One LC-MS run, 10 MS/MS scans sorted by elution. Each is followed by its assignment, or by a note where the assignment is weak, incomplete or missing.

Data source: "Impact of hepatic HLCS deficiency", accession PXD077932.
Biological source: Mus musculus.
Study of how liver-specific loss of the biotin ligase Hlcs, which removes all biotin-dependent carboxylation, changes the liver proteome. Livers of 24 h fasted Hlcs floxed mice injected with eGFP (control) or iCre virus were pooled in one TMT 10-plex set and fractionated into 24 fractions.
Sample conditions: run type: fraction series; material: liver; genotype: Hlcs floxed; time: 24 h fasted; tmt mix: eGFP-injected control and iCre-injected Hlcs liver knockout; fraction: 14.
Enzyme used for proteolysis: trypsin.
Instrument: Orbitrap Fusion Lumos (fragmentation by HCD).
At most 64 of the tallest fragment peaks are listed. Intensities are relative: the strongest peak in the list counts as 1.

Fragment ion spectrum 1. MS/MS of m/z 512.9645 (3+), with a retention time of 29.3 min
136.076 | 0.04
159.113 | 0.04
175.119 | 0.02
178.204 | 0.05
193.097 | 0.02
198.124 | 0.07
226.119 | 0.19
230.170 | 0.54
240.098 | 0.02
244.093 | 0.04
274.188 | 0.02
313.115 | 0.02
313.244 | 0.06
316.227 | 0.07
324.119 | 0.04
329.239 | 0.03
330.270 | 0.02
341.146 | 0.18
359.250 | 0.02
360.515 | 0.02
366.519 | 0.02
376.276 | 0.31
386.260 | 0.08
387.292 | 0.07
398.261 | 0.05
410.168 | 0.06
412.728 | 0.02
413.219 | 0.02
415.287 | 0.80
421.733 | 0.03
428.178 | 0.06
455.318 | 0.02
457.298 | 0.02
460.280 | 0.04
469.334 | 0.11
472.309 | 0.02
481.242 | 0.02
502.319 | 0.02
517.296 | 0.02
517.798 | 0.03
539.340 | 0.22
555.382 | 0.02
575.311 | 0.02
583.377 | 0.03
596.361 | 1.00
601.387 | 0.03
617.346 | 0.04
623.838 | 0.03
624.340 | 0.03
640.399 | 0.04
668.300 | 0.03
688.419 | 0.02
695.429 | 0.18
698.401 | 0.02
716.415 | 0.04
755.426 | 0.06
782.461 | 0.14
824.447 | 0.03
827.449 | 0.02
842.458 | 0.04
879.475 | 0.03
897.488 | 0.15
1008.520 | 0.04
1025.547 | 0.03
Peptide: GK(+229.16)PQDSVGYK(+229.16) (99%)
Share of listed intensity explained: 80% | Cleavages seen: 8 of 9
Annotated peaks: 136.076 immonium Y, 198.124 internal PQ-CO, 226.119 internal PQ, 230.170 whole tag, 244.093 internal QD, 341.146 internal PQD, 359.250 y1-NH3, 376.276 y1, 387.292 a2, 398.261 b2-NH3, 412.728 b6-H2O(2+), 413.219 b6-NH3(2+), 415.287 b2, 421.733 b6(2+), 428.178 internal PQDS, 455.318 internal K(+229.16)P, 539.340 y2, 583.377 internal K(+229.16)PQ, 596.361 y3, 640.399 b4, 695.429 y4, 698.401 internal K(+229.16)PQD, 755.426 b5, 782.461 y5, 824.447 b6-H2O, 842.458 b6, 879.475 y6-H2O, 897.488 y6, 1008.520 y7-NH3, 1025.547 y7

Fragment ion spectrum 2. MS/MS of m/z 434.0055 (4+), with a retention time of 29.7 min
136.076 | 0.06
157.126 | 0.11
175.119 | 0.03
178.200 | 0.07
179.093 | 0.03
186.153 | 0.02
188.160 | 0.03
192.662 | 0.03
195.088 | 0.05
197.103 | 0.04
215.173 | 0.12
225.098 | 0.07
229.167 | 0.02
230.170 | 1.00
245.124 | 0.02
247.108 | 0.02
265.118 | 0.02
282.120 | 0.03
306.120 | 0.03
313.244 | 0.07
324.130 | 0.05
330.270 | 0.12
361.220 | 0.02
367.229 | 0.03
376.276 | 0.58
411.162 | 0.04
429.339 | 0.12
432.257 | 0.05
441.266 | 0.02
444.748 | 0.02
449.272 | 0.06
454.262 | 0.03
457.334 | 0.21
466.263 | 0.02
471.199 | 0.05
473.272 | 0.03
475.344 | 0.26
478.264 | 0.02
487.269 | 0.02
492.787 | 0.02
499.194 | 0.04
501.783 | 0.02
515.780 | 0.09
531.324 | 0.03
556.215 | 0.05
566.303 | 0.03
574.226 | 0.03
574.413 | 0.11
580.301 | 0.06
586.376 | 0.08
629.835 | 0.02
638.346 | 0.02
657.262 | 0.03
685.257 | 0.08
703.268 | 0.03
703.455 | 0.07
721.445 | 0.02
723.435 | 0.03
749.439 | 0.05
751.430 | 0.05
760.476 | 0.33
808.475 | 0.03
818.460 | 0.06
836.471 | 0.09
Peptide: K(+229.16)VEYSHGEVVK(+229.16) (80%); else (+229.16)-KVEYSHGEVVK(+229.16) (20%)
Same sequence; the site is what is uncertain.
Annotated peaks (best match): 136.076 immonium Y, 195.088 internal HG, 197.103 internal SH-CO, 225.098 internal SH, 230.170 whole tag, 282.120 internal SHG, 306.120 internal HGE-H2O, 324.130 internal HGE, 330.270 a1, 376.276 y1, 411.162 internal SHGE, 429.339 a2, 449.272 y6(2+), 457.334 b2, 475.344 y2, 478.264 b6-H2O(2+), 487.269 b6(2+), 492.787 y7(2+), 515.780 b7(2+), 574.413 y3, 580.301 b8(2+), 586.376 b3, 629.835 b9(2+), 703.455 y4, 721.445 a4, 749.439 b4, 760.476 y5, 808.475 a5, 818.460 b5-H2O, 836.471 b5

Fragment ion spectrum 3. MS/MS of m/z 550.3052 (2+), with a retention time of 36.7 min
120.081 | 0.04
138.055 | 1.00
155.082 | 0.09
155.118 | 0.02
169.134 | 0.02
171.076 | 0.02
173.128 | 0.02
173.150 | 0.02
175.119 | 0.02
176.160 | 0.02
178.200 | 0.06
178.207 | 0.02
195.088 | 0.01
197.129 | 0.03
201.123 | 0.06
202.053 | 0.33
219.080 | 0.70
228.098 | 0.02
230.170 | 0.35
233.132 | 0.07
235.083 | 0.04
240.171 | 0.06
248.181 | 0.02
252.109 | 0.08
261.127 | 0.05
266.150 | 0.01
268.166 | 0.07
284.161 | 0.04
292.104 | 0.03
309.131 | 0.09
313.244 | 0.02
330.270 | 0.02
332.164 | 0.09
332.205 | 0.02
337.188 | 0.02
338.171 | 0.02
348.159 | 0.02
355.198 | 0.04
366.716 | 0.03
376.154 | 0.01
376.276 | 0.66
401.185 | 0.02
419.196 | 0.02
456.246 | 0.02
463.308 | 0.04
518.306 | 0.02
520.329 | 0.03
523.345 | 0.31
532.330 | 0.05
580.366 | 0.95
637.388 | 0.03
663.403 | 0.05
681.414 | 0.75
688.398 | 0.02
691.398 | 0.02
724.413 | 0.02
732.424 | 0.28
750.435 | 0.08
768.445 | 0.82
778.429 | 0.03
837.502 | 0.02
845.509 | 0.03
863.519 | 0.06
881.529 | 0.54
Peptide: AM(+15.99)LSTGFK(+229.16) (99%)
Share of listed intensity explained: 70% | Cleavages seen: 6 of 7
Annotated peaks: 120.081 immonium F, 155.082 b2-CH4SO, 173.128 internal LS-CO, 201.123 internal LS, 219.080 b2, 230.170 whole tag, 233.132 internal M(+15.99)L-CO, 261.127 internal M(+15.99)L, 268.166 b3-CH4SO, 332.164 b3, 332.205 y4-H2O(2+), 348.159 internal M(+15.99)LS, 355.198 b4-CH4SO, 376.276 y1, 401.185 b4-H2O, 419.196 b4, 456.246 b5-CH4SO, 518.306 parent-CH4SO(2+), 523.345 y2, 580.366 y3, 663.403 y4-H2O, 681.414 y4, 750.435 y5-H2O, 768.445 y5, 863.519 y6-H2O, 881.529 y6

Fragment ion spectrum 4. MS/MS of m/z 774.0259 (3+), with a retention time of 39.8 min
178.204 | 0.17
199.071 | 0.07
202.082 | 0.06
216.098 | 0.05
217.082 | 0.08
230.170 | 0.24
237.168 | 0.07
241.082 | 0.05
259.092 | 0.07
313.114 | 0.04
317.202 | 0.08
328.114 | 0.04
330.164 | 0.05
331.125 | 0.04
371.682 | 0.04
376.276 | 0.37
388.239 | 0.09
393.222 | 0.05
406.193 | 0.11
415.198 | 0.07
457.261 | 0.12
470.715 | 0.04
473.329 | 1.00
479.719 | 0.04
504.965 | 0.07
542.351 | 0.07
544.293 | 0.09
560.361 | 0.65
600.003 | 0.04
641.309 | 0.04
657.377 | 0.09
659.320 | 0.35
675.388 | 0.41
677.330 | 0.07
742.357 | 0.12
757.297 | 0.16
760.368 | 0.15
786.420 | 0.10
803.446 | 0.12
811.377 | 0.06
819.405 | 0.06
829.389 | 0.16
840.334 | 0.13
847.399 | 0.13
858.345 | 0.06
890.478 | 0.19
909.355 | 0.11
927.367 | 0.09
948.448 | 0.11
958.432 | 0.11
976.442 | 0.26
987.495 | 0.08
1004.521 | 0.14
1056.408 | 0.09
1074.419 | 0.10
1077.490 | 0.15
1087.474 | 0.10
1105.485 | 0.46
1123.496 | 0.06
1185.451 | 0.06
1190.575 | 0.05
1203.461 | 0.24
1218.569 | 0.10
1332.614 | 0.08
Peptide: (+229.16)-SAS(+79.97)SDTSEELNSQDSPK(+229.16) (85%); else (+229.16)-SASS(+79.97)DTSEELNSQDSPK(+229.16) (10%)
Same sequence; the site is what is uncertain.
Share of listed intensity explained: 79% | Cleavages seen: 13 of 16
Annotated peaks (best match): 199.071 internal DT-H2O, 202.082 internal NS, 216.098 internal SQ, 217.082 internal DT, 230.170 whole tag, 237.168 y2(2+), 241.082 internal EE-H2O, 259.092 internal EE, 313.114 internal SQD-H2O, 317.202 b1, 331.125 internal SQD, 376.276 y1, 388.239 b2, 393.222 y5-H2O(2+), 457.261 b3-H3PO4, 473.329 y2, 542.351 y3-H2O, 544.293 b4-H3PO4, 560.361 y3, 657.377 y4-H2O, 659.320 b5-H3PO4, 675.388 y4, 757.297 b5, 760.368 b6-H3PO4, 786.420 y5-NH3, 803.446 y5, 840.334 b6-H2O, 847.399 b7-H3PO4, 858.345 b6, 890.478 y6, 927.367 b7-H2O, 976.442 b8-H3PO4, 987.495 y7-NH3, 1004.521 y7, 1056.408 b8-H2O, 1074.419 b8, 1105.485 b9-H3PO4, 1185.451 b9-H2O, 1203.461 b9, 1218.569 b10-H3PO4, 1332.614 b11-H3PO4

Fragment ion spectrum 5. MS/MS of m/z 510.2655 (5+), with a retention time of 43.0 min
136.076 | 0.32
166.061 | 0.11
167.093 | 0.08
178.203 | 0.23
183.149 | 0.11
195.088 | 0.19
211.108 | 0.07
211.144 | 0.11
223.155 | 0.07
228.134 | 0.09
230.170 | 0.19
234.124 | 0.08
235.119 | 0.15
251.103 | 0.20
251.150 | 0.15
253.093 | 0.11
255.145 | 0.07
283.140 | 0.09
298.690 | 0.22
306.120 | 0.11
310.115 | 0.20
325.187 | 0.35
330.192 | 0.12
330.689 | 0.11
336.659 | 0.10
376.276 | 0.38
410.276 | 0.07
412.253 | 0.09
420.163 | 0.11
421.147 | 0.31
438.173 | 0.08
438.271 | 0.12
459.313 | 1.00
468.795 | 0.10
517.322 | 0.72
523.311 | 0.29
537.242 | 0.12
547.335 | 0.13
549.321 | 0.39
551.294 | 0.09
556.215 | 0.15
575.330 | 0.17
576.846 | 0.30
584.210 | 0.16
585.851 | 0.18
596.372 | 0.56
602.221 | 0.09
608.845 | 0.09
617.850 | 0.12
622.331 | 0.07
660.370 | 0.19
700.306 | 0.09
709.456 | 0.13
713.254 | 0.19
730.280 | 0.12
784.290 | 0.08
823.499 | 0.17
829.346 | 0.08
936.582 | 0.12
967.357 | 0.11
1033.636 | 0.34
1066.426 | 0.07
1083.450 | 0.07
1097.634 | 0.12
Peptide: VQGHDYEAGGSVIHPLNLHM(+15.99)K(+229.16) (90%)
Share of listed intensity explained: 61% | Cleavages seen: 9 of 20
Annotated peaks: 136.076 immonium Y, 211.108 b2-NH3, 228.134 b2, 230.170 whole tag, 298.690 y3-CH4SO(2+), 310.115 internal GHD, 325.187 internal PLN, 330.689 y3(2+), 376.276 y1, 438.173 internal QGHD, 438.271 internal PLNL, 459.313 y2-CH4SO, 517.322 y7-CH4SO(2+), 523.311 y2, 537.242 b5, 549.321 y7(2+), 575.330 internal PLNLH, 585.851 y8-CH4SO(2+), 596.372 y3-CH4SO, 617.850 y8(2+), 660.370 y3, 700.306 b6, 709.456 y4-CH4SO, 823.499 y5-CH4SO, 829.346 b7, 936.582 y6-CH4SO, 1033.636 y7-CH4SO, 1083.450 b11-H2O, 1097.634 y7

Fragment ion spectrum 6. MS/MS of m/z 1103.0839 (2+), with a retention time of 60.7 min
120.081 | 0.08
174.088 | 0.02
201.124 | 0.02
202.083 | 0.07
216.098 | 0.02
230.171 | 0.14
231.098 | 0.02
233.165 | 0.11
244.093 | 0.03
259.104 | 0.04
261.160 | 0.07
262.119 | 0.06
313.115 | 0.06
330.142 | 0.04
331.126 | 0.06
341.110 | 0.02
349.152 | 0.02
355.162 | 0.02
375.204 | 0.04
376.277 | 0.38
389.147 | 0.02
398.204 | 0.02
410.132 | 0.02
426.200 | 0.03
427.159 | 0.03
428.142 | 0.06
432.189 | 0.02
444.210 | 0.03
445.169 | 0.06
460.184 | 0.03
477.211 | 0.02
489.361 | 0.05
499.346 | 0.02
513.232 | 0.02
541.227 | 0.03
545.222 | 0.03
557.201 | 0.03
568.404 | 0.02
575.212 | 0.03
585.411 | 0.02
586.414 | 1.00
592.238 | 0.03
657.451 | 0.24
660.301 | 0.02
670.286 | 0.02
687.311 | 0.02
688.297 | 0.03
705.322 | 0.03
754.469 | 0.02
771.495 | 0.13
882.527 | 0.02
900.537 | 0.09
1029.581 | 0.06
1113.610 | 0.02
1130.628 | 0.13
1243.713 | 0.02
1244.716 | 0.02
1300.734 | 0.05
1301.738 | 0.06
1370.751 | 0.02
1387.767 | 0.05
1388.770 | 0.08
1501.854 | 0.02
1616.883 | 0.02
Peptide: IFNSGADLSGITEENAPLK(+229.16) (99%)
Share of listed intensity explained: 82% | Cleavages seen: 14 of 18
Annotated peaks: 120.081 immonium F, 174.088 internal NS-CO, 201.124 internal LS, 202.083 internal NS, 216.098 internal SGA, 230.171 whole tag, 231.098 internal TE, 233.165 a2, 244.093 internal EN, 259.104 internal NSG, 261.160 b2, 262.119 internal FN, 330.142 internal NSGA, 331.126 internal SGAD, 349.152 internal FNS, 375.204 b3, 376.277 y1, 489.361 y2, 568.404 y3-H2O, 586.414 y3, 657.451 y4, 687.311 b7-H2O, 688.297 b7-NH3, 705.322 b7, 754.469 y5-NH3, 771.495 y5, 882.527 y6-H2O, 900.537 y6, 1029.581 y7, 1113.610 y8-NH3, 1130.628 y8, 1243.713 y9, 1244.716 y9 iso1, 1300.734 y10, 1301.738 y10 iso1, 1370.751 y11-NH3, 1387.767 y11, 1388.770 y11 iso1

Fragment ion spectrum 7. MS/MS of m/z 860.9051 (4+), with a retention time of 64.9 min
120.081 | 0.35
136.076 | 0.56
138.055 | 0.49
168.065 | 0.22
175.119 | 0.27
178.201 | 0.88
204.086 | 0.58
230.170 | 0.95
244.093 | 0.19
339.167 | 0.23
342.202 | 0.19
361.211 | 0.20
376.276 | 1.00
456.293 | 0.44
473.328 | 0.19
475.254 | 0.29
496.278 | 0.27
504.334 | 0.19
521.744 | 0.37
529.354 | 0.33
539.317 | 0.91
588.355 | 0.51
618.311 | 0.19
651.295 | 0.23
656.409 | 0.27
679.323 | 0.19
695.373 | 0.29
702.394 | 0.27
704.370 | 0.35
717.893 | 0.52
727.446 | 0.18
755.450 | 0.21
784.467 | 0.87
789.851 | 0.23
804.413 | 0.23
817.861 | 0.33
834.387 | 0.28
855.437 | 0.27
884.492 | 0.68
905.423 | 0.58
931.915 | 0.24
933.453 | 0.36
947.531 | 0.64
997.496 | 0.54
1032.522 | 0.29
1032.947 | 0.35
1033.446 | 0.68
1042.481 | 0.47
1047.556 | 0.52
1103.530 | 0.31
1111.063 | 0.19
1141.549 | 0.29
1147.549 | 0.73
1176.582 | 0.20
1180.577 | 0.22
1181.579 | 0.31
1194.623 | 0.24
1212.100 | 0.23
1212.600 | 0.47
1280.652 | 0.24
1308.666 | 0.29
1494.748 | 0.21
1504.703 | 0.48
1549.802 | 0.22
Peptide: (+229.16)-LC(+57.02)DSEAHVC(+57.02)FEGLDSDPTGTAYGASIPLAR isolated at M+2 (90%)
Share of listed intensity explained: 35% | Cleavages seen: 15 of 29
Annotated peaks: 120.081 immonium F, 136.076 immonium Y, 175.119 y1, 230.170 whole tag, 456.293 y4, 521.744 b7(2+), 618.311 b3, 651.295 b9(2+), 656.409 y6, 727.446 y7, 784.467 y8, 817.861 b12(2+), 834.387 b5, 905.423 b6, 931.915 b14(2+), 947.531 y9, 1032.947 b16(2+), 1033.446 b16(2+) iso1, 1042.481 b7, 1141.549 b8

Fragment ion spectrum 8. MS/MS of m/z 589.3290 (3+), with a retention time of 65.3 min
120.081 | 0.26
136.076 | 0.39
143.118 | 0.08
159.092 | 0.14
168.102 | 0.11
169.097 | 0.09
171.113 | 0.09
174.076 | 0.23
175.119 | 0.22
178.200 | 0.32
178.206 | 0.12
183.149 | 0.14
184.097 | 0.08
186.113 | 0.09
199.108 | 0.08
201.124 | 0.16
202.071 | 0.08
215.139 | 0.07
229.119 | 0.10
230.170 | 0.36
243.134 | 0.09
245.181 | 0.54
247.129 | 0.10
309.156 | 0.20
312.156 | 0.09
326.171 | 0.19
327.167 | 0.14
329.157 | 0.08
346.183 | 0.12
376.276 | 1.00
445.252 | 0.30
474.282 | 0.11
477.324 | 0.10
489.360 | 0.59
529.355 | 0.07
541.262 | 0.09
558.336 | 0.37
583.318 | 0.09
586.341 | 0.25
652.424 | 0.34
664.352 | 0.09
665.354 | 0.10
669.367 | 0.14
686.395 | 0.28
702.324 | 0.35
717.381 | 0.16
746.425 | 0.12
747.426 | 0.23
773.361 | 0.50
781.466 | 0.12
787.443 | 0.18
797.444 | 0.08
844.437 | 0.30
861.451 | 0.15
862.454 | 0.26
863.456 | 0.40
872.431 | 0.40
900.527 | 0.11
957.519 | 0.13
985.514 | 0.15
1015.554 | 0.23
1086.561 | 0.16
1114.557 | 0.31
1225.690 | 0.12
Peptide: GMLREDAVLEYLK(+229.16) (99%)
Share of listed intensity explained: 43% | Cleavages seen: 7 of 12
Annotated peaks: 136.076 immonium Y, 230.170 whole tag, 245.181 y2(2+), 376.276 y1, 489.360 y2, 652.424 y3, 702.324 b6, 773.361 b7, 781.466 y4, 844.437 a8, 872.431 b8, 957.519 a9, 985.514 b9, 1086.561 a10, 1114.557 b10

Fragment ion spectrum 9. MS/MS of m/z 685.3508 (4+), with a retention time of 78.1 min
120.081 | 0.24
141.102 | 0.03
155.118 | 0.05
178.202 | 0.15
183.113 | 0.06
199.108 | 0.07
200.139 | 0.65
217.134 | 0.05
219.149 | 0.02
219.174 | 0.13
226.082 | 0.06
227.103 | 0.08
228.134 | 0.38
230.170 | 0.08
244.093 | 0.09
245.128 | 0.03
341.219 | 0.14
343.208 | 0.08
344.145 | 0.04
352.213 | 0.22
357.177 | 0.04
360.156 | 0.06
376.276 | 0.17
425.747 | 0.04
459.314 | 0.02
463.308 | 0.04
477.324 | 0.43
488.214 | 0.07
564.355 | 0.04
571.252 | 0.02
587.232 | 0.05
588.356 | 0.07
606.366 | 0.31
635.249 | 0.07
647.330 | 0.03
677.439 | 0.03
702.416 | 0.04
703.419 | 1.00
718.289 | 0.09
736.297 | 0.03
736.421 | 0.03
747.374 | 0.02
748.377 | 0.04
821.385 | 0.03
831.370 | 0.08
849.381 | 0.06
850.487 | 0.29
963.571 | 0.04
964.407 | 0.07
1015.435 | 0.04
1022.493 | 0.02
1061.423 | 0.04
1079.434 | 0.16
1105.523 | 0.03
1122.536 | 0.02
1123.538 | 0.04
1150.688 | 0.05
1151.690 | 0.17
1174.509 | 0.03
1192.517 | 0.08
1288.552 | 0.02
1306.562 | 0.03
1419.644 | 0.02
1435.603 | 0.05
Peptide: NIIPFDQM(+15.99)TIDDLNEIFPETK(+229.16) (90%)
Share of listed intensity explained: 71% | Cleavages seen: 9 of 20
Annotated peaks: 120.081 immonium F, 199.108 internal PE-CO, 200.139 a2, 217.134 internal PF-CO, 227.103 internal PE, 228.134 b2, 230.170 whole tag, 244.093 internal DQ, 245.128 internal PF, 341.219 b3, 343.208 y4-H2O(2+), 344.145 internal IDD, 352.213 y4(2+), 357.177 internal LNE, 360.156 internal PFD, 376.276 y1, 425.747 y5(2+), 459.314 y2-H2O, 477.324 y2, 488.214 internal PFDQ, 588.356 y3-H2O, 606.366 y3, 635.249 internal PFDQM(+15.99), 703.419 y4, 736.297 internal PFDQM(+15.99)T, 850.487 y5, 963.571 y6, 1419.644 b12

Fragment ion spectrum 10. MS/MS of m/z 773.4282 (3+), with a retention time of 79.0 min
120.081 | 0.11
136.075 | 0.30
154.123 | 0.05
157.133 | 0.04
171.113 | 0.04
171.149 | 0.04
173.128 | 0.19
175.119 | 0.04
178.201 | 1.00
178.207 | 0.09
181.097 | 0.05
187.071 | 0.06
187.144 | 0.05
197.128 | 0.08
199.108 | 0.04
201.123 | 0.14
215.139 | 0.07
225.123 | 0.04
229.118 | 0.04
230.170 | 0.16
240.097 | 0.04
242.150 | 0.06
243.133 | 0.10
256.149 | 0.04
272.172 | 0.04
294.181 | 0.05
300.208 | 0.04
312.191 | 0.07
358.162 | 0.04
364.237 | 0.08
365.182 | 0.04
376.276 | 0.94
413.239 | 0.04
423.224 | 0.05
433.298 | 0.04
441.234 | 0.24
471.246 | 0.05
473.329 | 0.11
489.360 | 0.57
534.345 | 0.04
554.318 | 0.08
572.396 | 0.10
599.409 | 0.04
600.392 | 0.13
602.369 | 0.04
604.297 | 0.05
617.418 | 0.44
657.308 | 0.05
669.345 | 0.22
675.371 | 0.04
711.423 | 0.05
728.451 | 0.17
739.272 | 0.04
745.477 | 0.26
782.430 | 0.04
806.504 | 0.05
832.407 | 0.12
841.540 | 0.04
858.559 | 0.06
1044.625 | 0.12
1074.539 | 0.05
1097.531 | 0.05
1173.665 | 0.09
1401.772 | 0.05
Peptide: SIYPTLEIDIEGELQQLK(+229.16) (99%)
Share of listed intensity explained: 66% | Cleavages seen: 10 of 17
Annotated peaks: 136.075 immonium Y, 171.113 internal PT-CO, 173.128 a2, 181.097 internal PT-H2O, 187.071 internal EG, 187.144 internal TL-CO, 197.128 internal TL-H2O, 199.108 internal PT, 201.123 b2, 215.139 internal TL, 225.123 internal LE-H2O, 229.118 internal ID, 230.170 whole tag, 242.150 internal LQ, 243.133 internal LE, 294.181 internal PTL-H2O, 312.191 internal PTL, 358.162 internal EID, 376.276 y1, 441.234 internal PTLE, 471.246 internal LEID, 489.360 y2, 554.318 internal PTLEI, 599.409 y3-H2O, 600.392 y3-NH3, 617.418 y3, 669.345 internal PTLEID, 675.371 b6, 728.451 y4-NH3, 745.477 y4, 841.540 y5-NH3, 858.559 y5, 1044.625 y7, 1173.665 y8, 1401.772 y10